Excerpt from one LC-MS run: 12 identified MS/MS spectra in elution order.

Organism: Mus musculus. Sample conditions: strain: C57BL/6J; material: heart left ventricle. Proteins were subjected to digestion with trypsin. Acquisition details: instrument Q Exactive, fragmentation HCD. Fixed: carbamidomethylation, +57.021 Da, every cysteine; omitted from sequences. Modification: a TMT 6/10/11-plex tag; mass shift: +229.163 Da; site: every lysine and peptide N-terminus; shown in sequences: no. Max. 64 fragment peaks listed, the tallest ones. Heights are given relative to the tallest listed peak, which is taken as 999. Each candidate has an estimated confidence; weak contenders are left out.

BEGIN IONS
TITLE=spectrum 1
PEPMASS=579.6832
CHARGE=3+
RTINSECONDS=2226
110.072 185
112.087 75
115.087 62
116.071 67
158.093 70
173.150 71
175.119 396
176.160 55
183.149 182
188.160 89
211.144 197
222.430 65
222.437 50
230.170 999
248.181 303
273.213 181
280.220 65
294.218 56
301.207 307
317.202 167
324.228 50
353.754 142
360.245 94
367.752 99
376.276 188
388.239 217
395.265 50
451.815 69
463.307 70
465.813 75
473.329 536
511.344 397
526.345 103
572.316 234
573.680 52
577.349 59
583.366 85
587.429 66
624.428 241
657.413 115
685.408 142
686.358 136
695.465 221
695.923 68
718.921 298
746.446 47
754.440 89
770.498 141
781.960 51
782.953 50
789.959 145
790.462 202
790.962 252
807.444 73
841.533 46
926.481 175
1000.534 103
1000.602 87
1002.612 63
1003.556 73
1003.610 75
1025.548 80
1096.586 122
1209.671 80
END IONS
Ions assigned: y1 (175.119), y5 (572.316), y6 (686.358), y13++ (718.921), b1 (301.207), b3 (511.344), b4 (624.428), b5 (695.465), b8++ (526.345), b9++ (583.366), b11++ (695.923), b12++ (746.446), b13++ (781.960), y1-NH3 (158.093), y8-NH3 (926.481), y9-NH3 (1025.548), y10-NH3 (1096.586), y11-NH3 (1209.671), a1 (273.213), parent-H2O+++ (573.680), int(PII) (324.228), int(PIIA) (395.265), R-NH3 immonium (112.087), intact tag (230.170)
Best hit: APIIAVTRNPQTAR, probability 99%

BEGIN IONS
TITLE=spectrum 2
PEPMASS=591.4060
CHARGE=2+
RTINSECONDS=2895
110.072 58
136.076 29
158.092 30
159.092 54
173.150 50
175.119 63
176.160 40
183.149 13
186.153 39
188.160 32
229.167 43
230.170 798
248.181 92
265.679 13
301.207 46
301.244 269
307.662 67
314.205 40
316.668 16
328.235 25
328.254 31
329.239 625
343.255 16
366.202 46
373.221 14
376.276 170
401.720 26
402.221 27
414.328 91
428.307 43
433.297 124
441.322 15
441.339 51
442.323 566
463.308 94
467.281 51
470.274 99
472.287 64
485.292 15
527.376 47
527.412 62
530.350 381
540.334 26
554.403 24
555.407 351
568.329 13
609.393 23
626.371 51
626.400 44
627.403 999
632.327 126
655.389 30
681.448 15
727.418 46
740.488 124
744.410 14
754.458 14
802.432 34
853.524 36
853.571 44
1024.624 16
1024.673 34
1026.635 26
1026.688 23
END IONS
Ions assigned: y1 (376.276), y2 (433.297), y3 (530.350), y4 (627.403), y4++ (314.205), y5 (740.488), y6 (853.571), b1 (329.239), b2 (442.323), b3 (555.407), y4-H2O (609.393), a1 (301.244), a2 (414.328), a3 (527.412), intact tag (230.170)
Best hit: VILPPGK, probability 99%

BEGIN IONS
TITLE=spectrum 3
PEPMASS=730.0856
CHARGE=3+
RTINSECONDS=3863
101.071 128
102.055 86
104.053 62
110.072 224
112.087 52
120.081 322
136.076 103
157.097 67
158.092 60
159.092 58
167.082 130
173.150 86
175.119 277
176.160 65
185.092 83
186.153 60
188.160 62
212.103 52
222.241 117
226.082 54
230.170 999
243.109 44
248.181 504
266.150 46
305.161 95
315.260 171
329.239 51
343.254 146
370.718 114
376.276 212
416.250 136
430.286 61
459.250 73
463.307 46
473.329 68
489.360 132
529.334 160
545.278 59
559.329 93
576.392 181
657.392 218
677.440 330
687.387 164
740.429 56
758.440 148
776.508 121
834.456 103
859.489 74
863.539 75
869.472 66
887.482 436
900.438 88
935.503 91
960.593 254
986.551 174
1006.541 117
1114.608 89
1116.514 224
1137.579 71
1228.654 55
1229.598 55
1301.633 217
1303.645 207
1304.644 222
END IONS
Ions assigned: y2 (489.360), y3 (576.392), y4 (677.440), y5 (776.508), y6 (863.539), y7 (960.593), b1 (416.250), b2 (529.334), b3 (657.392), b4 (758.440), b5 (887.482), b6 (986.551), b7 (1114.608), b8 (1228.654), b4-H2O (740.429), b5-H2O (869.472), a5 (859.489), Q immonium (101.071), E immonium (102.055), W immonium (159.092), intact tag (230.170)
Best hit: WLQTEVQNPSVTSKI, probability 99%

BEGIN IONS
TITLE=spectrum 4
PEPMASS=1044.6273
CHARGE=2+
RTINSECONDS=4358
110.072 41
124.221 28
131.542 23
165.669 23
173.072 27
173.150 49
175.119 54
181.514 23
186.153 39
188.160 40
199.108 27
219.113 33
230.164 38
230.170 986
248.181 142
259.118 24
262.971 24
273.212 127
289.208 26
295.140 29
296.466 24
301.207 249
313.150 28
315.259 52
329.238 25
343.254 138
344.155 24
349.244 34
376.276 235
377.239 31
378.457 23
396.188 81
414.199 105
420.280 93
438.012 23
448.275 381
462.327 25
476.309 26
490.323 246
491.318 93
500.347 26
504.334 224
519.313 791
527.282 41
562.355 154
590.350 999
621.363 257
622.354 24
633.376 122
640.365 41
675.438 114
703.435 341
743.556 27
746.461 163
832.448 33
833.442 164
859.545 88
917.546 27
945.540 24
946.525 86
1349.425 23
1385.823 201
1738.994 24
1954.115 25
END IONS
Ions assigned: y1 (376.276), y2 (504.334), y3 (633.376), y4 (746.461), y5 (859.545), y10 (1385.823), b1 (301.207), b2 (448.275), b3 (519.313), b4 (590.350), b5 (703.435), a1 (273.212), a2 (420.280), a3 (491.318), a4 (562.355), a5 (675.438), int(PT) (199.108), int(FA) (219.113), int(PTN-H2O) (295.140), int(PTN) (313.150), int(PTNT) (414.199), int(PTNTL) (527.282), int(PTNTLL) (640.365), intact tag (230.170)
Best hit: AFAAIPTNTLLLEQK, probability 99%

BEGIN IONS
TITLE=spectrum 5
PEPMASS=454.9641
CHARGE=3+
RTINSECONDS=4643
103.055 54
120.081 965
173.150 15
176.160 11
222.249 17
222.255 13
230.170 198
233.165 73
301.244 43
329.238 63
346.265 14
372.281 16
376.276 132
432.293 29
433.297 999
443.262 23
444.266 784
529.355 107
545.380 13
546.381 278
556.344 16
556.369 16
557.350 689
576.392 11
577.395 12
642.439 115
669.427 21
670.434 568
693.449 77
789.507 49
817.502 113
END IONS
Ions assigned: y1 (376.276), y2 (433.297), y3 (546.381), y4 (693.449), b1 (329.238), b2 (444.266), b3 (557.350), b4 (670.434), b5 (817.502), y5-NH3 (789.507), a1 (301.244), a3 (529.355), a4 (642.439), F immonium (120.081), intact tag (230.170)
Best hit: VDLLFLGK, probability 99%

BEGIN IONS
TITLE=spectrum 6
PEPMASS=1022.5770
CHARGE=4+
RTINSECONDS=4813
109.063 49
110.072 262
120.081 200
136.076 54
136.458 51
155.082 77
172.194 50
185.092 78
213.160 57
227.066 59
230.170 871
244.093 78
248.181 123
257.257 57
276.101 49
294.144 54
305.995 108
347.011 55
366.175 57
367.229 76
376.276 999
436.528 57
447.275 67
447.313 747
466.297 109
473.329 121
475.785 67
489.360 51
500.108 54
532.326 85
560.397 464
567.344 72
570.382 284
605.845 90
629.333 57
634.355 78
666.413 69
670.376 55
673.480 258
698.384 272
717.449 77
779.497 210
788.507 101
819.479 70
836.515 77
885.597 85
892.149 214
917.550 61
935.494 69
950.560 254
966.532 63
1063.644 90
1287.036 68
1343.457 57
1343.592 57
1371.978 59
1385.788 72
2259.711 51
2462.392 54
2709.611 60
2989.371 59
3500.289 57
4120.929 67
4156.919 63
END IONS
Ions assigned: y1 (376.276), y2 (447.313), y3 (560.397), y4 (673.480), y5 (788.507), y6 (917.550), b1 (367.229), b2 (466.297), b3 (567.344), b4 (666.413), b5 (779.497), b6 (836.515), b7++ (447.275), b8 (950.560), b8++ (475.785), b9 (1063.644), b9++ (532.326), b10++ (605.845), b11++ (634.355), b13++ (698.384), b19-NH3++ (966.532), int(VI) (213.160), int(DQ) (244.093), int(M(ox)GA) (276.101), H immonium (110.072), intact tag (230.170)
Best hit: HVTVIGGGLM(ox)GAGIAQVAAATGHTVVLVDQTEDILAK, probability 99%

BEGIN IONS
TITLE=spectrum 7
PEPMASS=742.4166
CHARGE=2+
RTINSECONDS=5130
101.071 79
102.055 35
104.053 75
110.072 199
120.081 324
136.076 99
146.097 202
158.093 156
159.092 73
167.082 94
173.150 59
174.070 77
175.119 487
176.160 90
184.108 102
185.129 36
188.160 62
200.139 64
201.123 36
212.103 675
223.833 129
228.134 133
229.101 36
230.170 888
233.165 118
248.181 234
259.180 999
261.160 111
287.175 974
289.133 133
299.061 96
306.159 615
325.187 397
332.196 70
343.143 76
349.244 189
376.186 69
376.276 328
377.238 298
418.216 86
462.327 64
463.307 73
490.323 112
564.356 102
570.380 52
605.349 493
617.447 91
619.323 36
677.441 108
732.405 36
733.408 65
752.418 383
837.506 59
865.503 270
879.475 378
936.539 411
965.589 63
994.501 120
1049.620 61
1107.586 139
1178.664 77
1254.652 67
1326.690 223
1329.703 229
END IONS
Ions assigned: y1 (175.119), y2 (306.159), y5 (619.323), y6 (732.405), y7 (879.475), y8 (994.501), y9 (1107.586), b1 (377.238), b2 (490.323), b3 (605.349), b4 (752.418), b5 (865.503), b6 (936.539), b7 (1049.620), b8 (1178.664), y1-NH3 (158.093), y2-NH3 (289.133), a1 (349.244), a2 (462.327), a5 (837.506), parent-H2O++ (733.408), int(FLA) (332.196), int(IDF) (376.186), E immonium (102.055), M immonium (104.053), F immonium (120.081), intact tag (230.170)
Best hit: FIDFLAIEMR, probability 99%

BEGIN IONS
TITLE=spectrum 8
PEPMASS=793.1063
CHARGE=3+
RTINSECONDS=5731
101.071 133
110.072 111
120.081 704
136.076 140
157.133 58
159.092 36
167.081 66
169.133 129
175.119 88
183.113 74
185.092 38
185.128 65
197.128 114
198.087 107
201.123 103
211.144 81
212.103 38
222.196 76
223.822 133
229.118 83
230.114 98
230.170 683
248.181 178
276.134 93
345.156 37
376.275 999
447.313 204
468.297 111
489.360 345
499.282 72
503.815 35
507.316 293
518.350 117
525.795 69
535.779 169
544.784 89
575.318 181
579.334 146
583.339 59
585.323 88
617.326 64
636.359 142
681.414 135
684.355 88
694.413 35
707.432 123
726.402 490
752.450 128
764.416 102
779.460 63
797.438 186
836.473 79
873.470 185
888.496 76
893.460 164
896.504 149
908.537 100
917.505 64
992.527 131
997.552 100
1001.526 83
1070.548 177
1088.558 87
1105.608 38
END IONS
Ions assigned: y1 (376.275), y2 (507.316), y3 (636.359), y4 (764.416), y5 (893.460), y6 (992.527), y7 (1105.608), b3 (579.334), b4 (726.402), b5 (873.470), b6 (1001.526), b7 (1088.558), b7-H2O (1070.548), int(LA-CO) (157.133), int(SL-H2O) (183.113), int(LA) (185.128), int(SL) (201.123), int(VE) (229.118), int(FQ) (276.134), Q immonium (101.071), F immonium (120.081), Y immonium (136.076), intact tag (230.170)
Best hit: YSVFFQSLAIVEQEMK, probability 90%

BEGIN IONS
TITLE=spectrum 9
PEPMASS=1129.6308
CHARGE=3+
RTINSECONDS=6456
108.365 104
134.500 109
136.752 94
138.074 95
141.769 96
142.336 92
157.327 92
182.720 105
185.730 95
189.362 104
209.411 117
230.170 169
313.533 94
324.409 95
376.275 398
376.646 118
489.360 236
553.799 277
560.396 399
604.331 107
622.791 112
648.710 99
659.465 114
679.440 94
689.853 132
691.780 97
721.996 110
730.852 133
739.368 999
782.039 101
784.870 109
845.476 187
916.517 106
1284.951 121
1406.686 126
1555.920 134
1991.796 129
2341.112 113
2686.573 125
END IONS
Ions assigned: y1 (376.275), y2 (489.360), y3 (560.396), y4 (659.465), y14 (1555.920), b4 (604.331), b6 (845.476), b11 (1406.686), intact tag (230.170)
Best hit: VAGM(ox)LQNFEGNAVAAIAGGLVDAEALVALK, probability 90%

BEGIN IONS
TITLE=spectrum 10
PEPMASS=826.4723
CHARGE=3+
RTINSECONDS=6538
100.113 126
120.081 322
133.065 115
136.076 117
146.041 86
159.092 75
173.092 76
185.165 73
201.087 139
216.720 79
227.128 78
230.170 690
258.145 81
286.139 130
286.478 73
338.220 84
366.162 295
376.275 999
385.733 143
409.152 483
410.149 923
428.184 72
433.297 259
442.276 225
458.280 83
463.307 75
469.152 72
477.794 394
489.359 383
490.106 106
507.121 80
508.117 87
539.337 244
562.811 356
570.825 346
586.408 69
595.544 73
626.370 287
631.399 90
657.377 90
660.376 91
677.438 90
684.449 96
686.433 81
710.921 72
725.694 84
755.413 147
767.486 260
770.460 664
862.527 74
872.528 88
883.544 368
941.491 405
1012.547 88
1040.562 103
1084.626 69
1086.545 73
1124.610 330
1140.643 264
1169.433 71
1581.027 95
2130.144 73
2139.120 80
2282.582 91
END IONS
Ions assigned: y1 (376.275), y2 (539.337), y3 (626.370), y4 (755.413), y5 (941.491), y6 (1040.562), b2 (458.280), b4 (657.377), b5 (770.460), b6 (883.544), b9 (1140.643), y9-H2O++ (660.376), Y immonium (136.076), W immonium (159.092), intact tag (230.170)
Best hit: EVQALIAEGIALVWESYK, probability 99%

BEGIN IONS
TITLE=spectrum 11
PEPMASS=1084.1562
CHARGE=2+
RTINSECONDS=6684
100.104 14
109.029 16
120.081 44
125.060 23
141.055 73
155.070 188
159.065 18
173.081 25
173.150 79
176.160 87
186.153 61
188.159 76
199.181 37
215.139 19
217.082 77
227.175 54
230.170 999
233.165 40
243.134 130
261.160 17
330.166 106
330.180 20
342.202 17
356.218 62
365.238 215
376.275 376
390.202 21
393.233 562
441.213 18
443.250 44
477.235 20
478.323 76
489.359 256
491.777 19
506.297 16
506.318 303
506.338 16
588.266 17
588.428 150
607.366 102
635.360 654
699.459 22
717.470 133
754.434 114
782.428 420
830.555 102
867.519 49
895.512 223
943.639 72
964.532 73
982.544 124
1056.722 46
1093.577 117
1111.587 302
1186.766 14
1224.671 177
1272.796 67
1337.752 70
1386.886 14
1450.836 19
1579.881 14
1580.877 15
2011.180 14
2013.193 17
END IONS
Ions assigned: y1 (376.275), y2 (489.359), y3 (588.428), y4 (717.470), y5 (830.555), y6 (943.639), y7 (1056.722), y9 (1272.796), b1 (393.233), b2 (506.318), b3 (635.360), b4 (782.428), b5 (895.512), b6 (982.544), b7 (1111.587), b8 (1224.671), b9 (1337.752), b10 (1450.836), b11 (1579.881), y4-H2O (699.459), b6-H2O (964.532), b7-H2O (1093.577), a1 (365.238), a2 (478.323), a3 (607.366), a4 (754.434), a5 (867.519), int(II-CO) (199.181), int(LE-CO) (215.139), int(SE) (217.082), int(II) (227.175), int(FI-CO) (233.165), int(LE) (243.134), int(FI) (261.160), int(ISE) (330.166), int(IEV) (342.202), int(EII) (356.218), int(LEF) (390.202), int(ISEI) (443.250), int(EFIS) (477.235), F immonium (120.081), intact tag (230.170), b11 13C (1580.877)
Best hit: YLEFISEIIIEVLK, probability 99%

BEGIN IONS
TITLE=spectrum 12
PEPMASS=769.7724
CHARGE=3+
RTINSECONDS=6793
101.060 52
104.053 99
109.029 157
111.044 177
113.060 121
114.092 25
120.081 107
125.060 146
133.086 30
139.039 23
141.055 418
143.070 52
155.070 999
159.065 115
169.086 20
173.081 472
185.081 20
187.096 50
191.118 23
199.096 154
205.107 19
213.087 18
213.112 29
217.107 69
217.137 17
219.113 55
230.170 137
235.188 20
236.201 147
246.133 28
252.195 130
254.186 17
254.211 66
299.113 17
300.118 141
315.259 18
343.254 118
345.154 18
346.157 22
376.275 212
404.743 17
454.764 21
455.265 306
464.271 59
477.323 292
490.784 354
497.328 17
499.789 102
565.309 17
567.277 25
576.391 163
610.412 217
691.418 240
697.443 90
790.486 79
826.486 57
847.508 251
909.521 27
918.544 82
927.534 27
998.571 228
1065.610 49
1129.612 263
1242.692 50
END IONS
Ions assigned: y1 (376.275), y2 (477.323), y3 (576.391), y4 (691.418), y5 (790.486), y6 (847.508), y7 (918.544), y8 (1065.610), b1 (343.254), b3 (497.328), b4 (610.412), b5 (697.443), b6 (826.486), b7 (927.534), b8 (998.571), b9 (1129.612), b10 (1242.692), b7-H2O (909.521), a1 (315.259), M immonium (104.053), F immonium (120.081), intact tag (230.170)
Best hit: LPGISETAMIFAGVDVTK, probability 99%